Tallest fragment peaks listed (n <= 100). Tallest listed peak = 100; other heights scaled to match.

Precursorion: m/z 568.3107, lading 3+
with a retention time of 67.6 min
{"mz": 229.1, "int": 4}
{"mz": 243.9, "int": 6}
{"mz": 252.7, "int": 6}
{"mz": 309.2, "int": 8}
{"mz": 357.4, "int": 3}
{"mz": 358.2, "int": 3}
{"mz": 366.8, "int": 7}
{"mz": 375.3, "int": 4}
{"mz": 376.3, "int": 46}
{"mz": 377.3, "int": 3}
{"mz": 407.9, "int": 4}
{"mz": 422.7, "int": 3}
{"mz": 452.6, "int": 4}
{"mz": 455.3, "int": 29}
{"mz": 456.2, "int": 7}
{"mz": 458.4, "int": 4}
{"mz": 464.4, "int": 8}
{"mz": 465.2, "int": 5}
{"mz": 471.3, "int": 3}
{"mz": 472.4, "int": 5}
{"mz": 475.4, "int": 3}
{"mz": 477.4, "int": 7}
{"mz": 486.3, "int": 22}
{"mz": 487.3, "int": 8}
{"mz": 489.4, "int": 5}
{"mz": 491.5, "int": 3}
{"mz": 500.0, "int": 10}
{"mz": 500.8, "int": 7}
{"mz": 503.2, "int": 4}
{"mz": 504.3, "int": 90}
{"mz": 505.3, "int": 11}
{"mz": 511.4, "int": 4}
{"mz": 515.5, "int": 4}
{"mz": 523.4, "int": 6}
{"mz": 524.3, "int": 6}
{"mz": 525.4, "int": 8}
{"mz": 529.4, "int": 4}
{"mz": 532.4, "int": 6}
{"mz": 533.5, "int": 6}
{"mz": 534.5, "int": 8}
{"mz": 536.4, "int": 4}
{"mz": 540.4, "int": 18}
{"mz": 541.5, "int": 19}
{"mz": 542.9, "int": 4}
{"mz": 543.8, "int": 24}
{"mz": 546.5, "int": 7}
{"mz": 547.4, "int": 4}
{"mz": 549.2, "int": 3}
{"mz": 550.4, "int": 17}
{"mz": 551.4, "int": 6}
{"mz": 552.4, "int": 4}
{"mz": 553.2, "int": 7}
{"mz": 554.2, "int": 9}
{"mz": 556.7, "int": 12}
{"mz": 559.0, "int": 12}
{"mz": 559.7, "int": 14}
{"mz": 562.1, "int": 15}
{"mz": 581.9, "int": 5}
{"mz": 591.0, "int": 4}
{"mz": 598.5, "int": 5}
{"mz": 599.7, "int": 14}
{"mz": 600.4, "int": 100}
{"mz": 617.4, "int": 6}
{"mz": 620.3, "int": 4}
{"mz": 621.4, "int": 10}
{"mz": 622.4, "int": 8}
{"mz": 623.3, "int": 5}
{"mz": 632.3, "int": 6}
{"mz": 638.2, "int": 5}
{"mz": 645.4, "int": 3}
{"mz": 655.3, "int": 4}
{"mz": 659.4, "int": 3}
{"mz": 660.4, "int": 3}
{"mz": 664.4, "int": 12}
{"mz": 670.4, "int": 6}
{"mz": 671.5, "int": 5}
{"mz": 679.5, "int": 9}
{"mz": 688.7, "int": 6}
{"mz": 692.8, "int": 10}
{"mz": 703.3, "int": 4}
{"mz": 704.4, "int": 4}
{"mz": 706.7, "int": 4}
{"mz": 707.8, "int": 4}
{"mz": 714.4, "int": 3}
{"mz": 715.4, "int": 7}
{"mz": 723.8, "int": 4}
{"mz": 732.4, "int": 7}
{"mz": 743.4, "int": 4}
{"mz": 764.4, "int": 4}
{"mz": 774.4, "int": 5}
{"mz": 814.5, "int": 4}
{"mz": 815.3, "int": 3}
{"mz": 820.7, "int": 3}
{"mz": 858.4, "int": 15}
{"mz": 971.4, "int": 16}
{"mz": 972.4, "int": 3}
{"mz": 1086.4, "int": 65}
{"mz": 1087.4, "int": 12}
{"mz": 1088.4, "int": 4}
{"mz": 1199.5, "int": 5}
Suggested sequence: [TMT6plex]-GLDC[Nethylmaleimide]DIDIQK[TMT6plex]
Confidence in the match: 99%
Elemental formula: C68[13C]8H125N15[15N]2O24S | Calculated monoisotopic mass: 1701.9013 Da | Precursor mass error: +5.3 ppm | Matched intensity: 46% | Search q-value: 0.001 | Protein: Tyrosine-protein phosphatase non-receptor type 6 (Ptpn6, P29351) | Protein's organism: Mus musculus | Neutral mass: 1701.910 Da | Order not fixed by the main ion series: G1-C4
Ions assigned: y1 376.3, y1 13C 377.3, b6++ or y2-H2O 486.3, y2 504.3, y2 13C 505.3, b7++ 543.8, b8++ 600.4, y3 617.4, b9++ 664.4, y4-H2O 714.4, y4 732.4, b4 743.4, b5 858.4, b6 971.4, b6 13C 972.4, b7 1086.4, b7 13C 1087.4, b8 1199.5

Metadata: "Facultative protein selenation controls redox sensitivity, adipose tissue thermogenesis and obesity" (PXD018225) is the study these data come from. The specimen is from Mus musculus. Proteolysis was carried out with trypsin. For these measurements the instrument was LTQ Orbitrap Velos and fragmentation was done by CID. The fragment scans are low resolution (about ±0.5 m/z).